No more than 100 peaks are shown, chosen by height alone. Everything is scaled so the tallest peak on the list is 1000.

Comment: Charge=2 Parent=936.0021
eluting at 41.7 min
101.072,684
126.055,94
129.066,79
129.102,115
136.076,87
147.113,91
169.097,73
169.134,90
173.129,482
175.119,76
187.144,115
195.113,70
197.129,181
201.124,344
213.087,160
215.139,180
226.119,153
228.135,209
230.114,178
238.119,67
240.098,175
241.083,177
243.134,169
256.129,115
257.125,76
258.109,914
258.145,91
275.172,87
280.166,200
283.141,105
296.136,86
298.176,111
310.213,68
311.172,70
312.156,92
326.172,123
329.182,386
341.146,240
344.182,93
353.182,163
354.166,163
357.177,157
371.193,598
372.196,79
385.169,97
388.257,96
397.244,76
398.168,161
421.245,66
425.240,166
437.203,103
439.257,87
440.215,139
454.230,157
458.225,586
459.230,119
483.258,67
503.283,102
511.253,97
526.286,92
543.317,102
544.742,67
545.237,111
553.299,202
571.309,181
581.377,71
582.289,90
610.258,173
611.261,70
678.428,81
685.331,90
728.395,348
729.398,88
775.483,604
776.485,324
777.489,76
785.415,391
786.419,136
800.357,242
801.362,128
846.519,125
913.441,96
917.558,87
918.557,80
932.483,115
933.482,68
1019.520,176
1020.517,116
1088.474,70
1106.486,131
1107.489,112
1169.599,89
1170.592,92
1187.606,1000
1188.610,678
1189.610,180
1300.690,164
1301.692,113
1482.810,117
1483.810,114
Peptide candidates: {"TVQELLPASFGPQDLQK": "99%"}
PTMs: none
Molecular formula: C84H135N21O27
Mass error: +3.2 ppm
Matched intensity: 54%
Measured neutral mass: 1869.990 Da
Order not shown by the fragments: T1-V2, P7-A8, P12-Q13
Assignments:
147.113,y1
275.172,y2
388.257,y3
503.283,y4
728.395,y6
785.415,y7
932.483,y8
1019.520,y9
1187.606,y11
1300.690,y12
201.124,b2
329.182,b3
458.225,b4
571.309,b5
129.102,y1-H2O
258.145,y2-NH3
1169.599,y11-H2O
311.172,b3-H2O
312.156,b3-NH3
440.215,b4-H2O
553.299,b5-H2O
173.129,a2
543.317,a5
238.119,internal PAS-H2O
256.129,internal PAS
283.141,internal GPQ
341.146,internal PQD
353.182,internal QEL-H2O
357.177,internal VQE
371.193,internal QEL
398.168,internal GPQD
454.230,internal PQDL
582.289,internal PQDLQ
101.072,imm Q
372.196,internal QEL isotope
459.230,b4 isotope
729.398,y6 isotope
786.419,y7 isotope
933.482,y8 isotope
1020.517,y9 isotope
1188.610,y11 isotope
1189.610,y11 2nd isotope
1301.692,y12 isotope

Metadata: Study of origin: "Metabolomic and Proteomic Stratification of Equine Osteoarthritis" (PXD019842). Organism of origin: Equus caballus. Recorded for this sample: material: synovial fluid; extract: native (no depletion). Protein cleavage by trypsin. MS instrument: Q Exactive.